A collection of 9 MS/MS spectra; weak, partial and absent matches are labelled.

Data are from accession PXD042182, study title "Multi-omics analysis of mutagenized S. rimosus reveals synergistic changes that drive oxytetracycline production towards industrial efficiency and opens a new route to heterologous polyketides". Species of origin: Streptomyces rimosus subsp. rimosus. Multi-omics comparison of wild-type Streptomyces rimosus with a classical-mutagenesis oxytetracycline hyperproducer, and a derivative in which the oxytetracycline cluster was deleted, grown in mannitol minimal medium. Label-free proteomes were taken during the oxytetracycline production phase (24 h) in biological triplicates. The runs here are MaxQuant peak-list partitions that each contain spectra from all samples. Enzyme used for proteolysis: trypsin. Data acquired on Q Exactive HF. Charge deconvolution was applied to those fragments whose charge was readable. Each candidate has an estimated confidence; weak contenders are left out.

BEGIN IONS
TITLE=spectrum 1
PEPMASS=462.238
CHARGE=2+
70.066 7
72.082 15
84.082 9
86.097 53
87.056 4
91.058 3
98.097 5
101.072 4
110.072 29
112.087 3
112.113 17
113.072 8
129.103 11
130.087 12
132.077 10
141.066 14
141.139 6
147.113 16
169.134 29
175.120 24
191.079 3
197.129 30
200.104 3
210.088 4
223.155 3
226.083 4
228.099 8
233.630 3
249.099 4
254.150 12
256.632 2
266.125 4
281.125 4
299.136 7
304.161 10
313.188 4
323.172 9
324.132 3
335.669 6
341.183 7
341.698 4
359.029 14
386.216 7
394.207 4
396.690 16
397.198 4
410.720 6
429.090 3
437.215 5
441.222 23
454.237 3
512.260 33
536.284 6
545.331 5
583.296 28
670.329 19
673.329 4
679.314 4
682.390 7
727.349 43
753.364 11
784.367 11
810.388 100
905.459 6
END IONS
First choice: [Delta:H(2)C(2)]-LGGSAAHER
How sure: fairly confident
Other candidates: -
Interpreted peaks: 175.120 -> y1 | 304.161 -> y2 | 441.222 -> y3 | 512.260 -> y4 | 256.632 -> y4++ | 583.296 -> y5 | 670.329 -> y6 | 335.669 -> y6++ | 727.349 -> y7 | 784.367 -> y8 | 197.129 -> b2 | 254.150 -> b3 | 341.183 -> b4 | 323.172 -> b4-H2O | 394.207 -> b5-H2O | 112.113 -> a1 | 169.134 -> a2 | 313.188 -> a4 | 86.097 -> immonium L/I | 110.072 -> immonium H | 112.087 -> immonium R-NH3

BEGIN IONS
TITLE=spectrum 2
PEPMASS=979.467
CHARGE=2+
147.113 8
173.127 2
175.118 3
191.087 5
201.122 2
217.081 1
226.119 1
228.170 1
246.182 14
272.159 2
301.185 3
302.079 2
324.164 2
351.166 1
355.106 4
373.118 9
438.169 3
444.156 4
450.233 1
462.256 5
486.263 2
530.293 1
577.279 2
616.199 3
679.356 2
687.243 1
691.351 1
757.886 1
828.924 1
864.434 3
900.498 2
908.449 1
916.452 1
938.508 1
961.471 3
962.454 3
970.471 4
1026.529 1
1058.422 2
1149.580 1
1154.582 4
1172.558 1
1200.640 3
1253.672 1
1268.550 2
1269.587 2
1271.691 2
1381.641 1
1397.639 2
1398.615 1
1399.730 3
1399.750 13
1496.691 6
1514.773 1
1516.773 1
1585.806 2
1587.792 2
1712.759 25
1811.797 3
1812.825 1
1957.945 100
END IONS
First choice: C[Pyro-carbamidomethyl]GTAADGAASGRPLLDTDVK
How sure: leaning
Other candidates: -
Interpreted peaks: 147.113 -> y1 | 246.182 -> y2 | 462.256 -> y4 | 577.279 -> y5 | 900.498 -> y8 | 1200.640 -> y11 | 1271.691 -> y12 | 1399.750 -> y14 | 1514.773 -> y15 | 757.886 -> y15++ | 1585.806 -> y16 | 828.924 -> y17++ | 302.079 -> b3 | 373.118 -> b4 | 444.156 -> b5 | 616.199 -> b7 | 687.243 -> b8 | 1058.422 -> b12 | 1268.550 -> b14 | 1381.641 -> b15 | 1496.691 -> b16 | 1712.759 -> b18 | 1811.797 -> b19 | 228.170 -> y2-H2O | 1253.672 -> y12-H2O | 355.106 -> b4-H2O | 970.471 -> precursor-H2O++ | 217.081 -> int(DT)

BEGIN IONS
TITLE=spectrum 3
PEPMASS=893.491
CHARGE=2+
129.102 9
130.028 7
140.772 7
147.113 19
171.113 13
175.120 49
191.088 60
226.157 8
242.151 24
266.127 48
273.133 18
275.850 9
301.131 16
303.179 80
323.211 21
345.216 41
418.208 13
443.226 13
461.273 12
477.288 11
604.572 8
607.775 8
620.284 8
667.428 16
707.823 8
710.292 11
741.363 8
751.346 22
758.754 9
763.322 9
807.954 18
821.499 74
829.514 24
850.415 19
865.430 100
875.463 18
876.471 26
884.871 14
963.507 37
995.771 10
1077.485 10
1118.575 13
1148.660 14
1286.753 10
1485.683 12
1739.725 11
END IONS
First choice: AVAAADHDVLPGPPKPTK at M+2
How sure: fairly confident
Other candidates: -
Interpreted peaks: 147.113 -> y1 | 345.216 -> y3 | 667.428 -> y6 | 821.499 -> y8 | 1148.660 -> y11 | 171.113 -> b2 | 242.151 -> b3 | 751.346 -> b8 | 850.415 -> b9 | 963.507 -> b10 | 129.102 -> y1-H2O | 323.211 -> int(PPK) | 477.288 -> int(PGPPK)

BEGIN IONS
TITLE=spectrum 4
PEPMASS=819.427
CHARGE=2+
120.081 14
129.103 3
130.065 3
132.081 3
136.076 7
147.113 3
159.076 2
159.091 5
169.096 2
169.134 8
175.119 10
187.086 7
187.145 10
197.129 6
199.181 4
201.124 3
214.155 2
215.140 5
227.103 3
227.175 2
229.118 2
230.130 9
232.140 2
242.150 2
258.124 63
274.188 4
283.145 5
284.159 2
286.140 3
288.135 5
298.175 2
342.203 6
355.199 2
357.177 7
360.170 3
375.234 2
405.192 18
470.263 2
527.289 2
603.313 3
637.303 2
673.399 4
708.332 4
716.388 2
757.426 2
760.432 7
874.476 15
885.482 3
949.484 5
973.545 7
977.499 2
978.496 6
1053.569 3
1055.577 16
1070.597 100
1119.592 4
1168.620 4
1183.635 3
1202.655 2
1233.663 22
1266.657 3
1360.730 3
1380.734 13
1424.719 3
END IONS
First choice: AWFYPVNSGQISIR
How sure: confident
Other candidates: -
Cleavage: one end was not made by the enzyme
Interpreted peaks: 175.119 -> y1 | 375.234 -> y3 | 673.399 -> y6 | 760.432 -> y7 | 874.476 -> y8 | 973.545 -> y9 | 1070.597 -> y10 | 1233.663 -> y11 | 1380.734 -> y12 | 258.124 -> b2 | 405.192 -> b3 | 1053.569 -> y10-NH3 | 527.289 -> y10-NH3++ | 230.130 -> a2 | 169.134 -> int(PV-CO) | 197.129 -> int(PV) | 201.124 -> int(IS) | 214.155 -> int(QI-CO) | 242.150 -> int(QI) | 120.081 -> immonium F | 136.076 -> immonium Y | 159.091 -> immonium W

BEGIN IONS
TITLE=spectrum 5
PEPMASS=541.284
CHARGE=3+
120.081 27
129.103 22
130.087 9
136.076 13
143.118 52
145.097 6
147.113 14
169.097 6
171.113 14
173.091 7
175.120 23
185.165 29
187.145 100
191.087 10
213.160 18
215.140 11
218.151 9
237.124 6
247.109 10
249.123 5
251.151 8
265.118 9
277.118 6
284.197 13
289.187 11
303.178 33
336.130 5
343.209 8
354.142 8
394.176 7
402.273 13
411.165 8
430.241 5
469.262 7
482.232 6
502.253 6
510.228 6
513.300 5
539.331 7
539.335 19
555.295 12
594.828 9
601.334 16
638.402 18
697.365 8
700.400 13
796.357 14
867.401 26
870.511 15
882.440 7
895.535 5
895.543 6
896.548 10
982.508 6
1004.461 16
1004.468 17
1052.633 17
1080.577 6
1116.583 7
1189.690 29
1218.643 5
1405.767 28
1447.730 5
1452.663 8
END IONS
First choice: TAATAGPPGTVAAPDAPR at M+1
How sure: tentative
Other candidates: -
Interpreted peaks: 175.120 -> y1 | 343.209 -> y3 | 555.295 -> y5 | 697.365 -> y7 | 173.091 -> b2 | 145.097 -> a2

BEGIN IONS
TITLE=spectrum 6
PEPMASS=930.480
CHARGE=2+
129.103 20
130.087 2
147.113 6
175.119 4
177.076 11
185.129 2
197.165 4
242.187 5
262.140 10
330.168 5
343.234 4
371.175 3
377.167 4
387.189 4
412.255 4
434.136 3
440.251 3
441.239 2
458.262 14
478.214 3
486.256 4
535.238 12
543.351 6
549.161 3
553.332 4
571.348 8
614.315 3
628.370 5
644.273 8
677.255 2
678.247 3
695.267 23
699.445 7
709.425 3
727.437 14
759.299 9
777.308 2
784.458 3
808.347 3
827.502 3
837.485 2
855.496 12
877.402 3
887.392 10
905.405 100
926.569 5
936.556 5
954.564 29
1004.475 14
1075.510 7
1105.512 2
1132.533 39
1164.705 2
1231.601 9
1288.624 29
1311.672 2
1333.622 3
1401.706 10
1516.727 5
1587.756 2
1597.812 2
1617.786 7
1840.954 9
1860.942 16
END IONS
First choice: KLTDLGVGAVPIC[Carbamidomethyl]GTDDK at M+1
How sure: confident
Other candidates: -
Interpreted peaks: 147.113 -> y1 | 262.140 -> y2 | 377.167 -> y3 | 478.214 -> y4 | 535.238 -> y5 | 695.267 -> y6 | 808.347 -> y7 | 905.405 -> y8 | 1004.475 -> y9 | 1075.510 -> y10 | 1132.533 -> y11 | 1231.601 -> y12 | 1288.624 -> y13 | 1401.706 -> y14 | 1516.727 -> y15 | 1617.786 -> y16 | 242.187 -> b2 | 343.234 -> b3 | 458.262 -> b4 | 571.348 -> b5 | 628.370 -> b6 | 727.437 -> b7 | 784.458 -> b8 | 855.496 -> b9 | 954.564 -> b10 | 1164.705 -> b12 | 129.103 -> y1-H2O | 130.087 -> y1-NH3 | 677.255 -> y6-H2O | 678.247 -> y6-NH3 | 887.392 -> y8-H2O | 440.251 -> b4-H2O | 441.239 -> b4-NH3 | 553.332 -> b5-H2O | 709.425 -> b7-H2O | 837.485 -> b9-H2O | 936.556 -> b10-H2O | 543.351 -> a5 | 699.445 -> a7 | 827.502 -> a9 | 926.569 -> a10 | 330.168 -> int(LTD) | 371.175 -> int(PIC[Carbamidomethyl]) | 387.189 -> int(TDLG) | 434.136 -> int(C[Carbamidomethyl]GTD) | 644.273 -> int(PIC[Carbamidomethyl]GTD)

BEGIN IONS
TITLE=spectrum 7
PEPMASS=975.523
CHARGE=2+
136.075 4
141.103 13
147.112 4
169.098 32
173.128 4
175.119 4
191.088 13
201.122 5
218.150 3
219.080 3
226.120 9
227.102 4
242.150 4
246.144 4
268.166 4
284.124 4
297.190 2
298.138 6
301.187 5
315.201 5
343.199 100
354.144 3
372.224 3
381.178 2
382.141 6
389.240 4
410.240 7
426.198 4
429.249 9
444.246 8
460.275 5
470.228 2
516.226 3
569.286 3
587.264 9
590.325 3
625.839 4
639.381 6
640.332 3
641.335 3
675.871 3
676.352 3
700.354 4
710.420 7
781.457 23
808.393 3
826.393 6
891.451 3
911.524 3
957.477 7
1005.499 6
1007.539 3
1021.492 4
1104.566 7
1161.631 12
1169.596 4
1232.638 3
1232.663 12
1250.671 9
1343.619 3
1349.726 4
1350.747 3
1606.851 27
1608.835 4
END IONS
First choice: KTAAPAVAAPEATAVAGEPAGV at M+1
How sure: confident
Other candidates: -
Interpreted peaks: 246.144 -> y3 | 343.199 -> y4 | 301.187 -> b3 | 372.224 -> b4 | 639.381 -> b7 | 710.420 -> b8 | 781.457 -> b9 | 1007.539 -> b11 | 590.325 -> b13++ | 1250.671 -> b14 | 625.839 -> b14++ | 1349.726 -> b15 | 1606.851 -> b18 | 1161.631 -> b13-H2O | 1232.663 -> b14-H2O | 141.103 -> int(AP-CO) | 169.098 -> int(AP) | 226.120 -> int(PAG) | 227.102 -> int(PE) | 242.150 -> int(AVA) | 268.166 -> int(PAV) | 284.124 -> int(GEP) | 298.138 -> int(APE) | 410.240 -> int(PAVAA)

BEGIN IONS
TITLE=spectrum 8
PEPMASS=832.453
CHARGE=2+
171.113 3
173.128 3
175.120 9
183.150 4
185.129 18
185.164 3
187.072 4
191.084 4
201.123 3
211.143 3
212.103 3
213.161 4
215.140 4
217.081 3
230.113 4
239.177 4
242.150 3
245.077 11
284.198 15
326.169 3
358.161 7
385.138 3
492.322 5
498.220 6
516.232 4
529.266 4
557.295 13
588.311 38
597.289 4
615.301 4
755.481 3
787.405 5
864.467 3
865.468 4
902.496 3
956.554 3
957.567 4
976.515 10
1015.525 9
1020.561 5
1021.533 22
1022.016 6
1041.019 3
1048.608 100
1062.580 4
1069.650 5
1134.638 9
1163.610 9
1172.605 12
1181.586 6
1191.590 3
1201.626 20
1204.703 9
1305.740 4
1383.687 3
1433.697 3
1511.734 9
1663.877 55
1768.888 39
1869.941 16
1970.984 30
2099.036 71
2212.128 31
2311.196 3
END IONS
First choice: DELTGVPPLALPSPEK at M+1
How sure: fairly confident
Other candidates: -
Interpreted peaks: 557.295 -> y5 | 1048.608 -> y10 | 1204.703 -> y12 | 1305.740 -> y13 | 245.077 -> b2 | 358.161 -> b3 | 516.232 -> b5 | 615.301 -> b6 | 498.220 -> b5-H2O | 597.289 -> b6-H2O | 217.081 -> a2 | 492.322 -> int(PPLAL)

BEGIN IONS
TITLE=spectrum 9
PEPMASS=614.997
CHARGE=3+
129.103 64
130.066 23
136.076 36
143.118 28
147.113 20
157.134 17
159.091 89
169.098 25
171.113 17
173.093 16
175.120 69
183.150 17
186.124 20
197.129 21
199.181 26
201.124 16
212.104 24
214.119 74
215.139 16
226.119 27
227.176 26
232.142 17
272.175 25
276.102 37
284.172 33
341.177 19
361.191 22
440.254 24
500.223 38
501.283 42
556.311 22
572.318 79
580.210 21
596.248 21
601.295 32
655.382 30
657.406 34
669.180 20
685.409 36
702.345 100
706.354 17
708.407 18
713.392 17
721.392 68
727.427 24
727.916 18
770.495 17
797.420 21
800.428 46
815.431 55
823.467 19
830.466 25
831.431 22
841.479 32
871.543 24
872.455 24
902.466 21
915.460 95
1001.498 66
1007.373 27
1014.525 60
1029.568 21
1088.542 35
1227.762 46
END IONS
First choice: KSPGSVVVSWLTTTDHK at M+1
How sure: confident
Other candidates: -
Interpreted peaks: 147.113 -> y1 | 284.172 -> y2 | 601.295 -> y5 | 702.345 -> y6 | 815.431 -> y7 | 1001.498 -> y8 | 1088.542 -> y9 | 556.311 -> b6 | 655.382 -> b7 | 841.479 -> b9 | 129.103 -> y1-H2O | 797.420 -> y7-H2O | 823.467 -> b9-H2O | 713.392 -> b14-H2O++ | 440.254 -> int(PGSVV) | 159.091 -> immonium W